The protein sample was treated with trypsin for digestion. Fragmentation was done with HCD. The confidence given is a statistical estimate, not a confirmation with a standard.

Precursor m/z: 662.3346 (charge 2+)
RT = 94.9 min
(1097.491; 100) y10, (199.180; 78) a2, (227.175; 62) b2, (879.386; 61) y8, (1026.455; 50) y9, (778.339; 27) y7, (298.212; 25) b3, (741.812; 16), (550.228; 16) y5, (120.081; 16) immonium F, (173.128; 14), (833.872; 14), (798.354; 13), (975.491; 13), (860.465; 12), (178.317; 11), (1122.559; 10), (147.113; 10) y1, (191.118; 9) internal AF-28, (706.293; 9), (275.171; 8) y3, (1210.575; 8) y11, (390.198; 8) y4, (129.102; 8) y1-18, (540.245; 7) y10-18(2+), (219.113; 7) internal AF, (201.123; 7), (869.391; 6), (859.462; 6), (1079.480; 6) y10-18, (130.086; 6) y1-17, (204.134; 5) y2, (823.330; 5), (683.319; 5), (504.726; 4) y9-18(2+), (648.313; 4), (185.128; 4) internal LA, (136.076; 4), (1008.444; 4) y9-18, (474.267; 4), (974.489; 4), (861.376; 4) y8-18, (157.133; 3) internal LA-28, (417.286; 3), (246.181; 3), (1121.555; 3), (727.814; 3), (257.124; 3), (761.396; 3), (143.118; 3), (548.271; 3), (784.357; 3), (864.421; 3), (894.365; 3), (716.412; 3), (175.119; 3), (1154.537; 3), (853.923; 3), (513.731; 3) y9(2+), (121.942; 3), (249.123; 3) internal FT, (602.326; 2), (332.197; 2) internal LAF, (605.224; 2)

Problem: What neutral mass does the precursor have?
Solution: 1322.655 Da, obtained as 2 × (m/z − 1.00728).

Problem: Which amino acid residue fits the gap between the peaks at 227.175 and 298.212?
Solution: It works out to 71.037, which fits alanine (A) (residue mass 71.037).

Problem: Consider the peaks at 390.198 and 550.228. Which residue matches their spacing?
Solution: That is a gap of 160.030, so it matches cysteine (C) with carbamidomethylation (residue mass 160.031).

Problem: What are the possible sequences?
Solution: LLAFTDLC[Carbamidomethyl]DAGK - 99%
Apparently also in the isolation window: SLFDGSLQGIER/2 at m/z 661.34, with y1 175.12, b2 201.12, y4 474.27, y5 602.33, y8 859.46, y9 974.49, y10 1121.56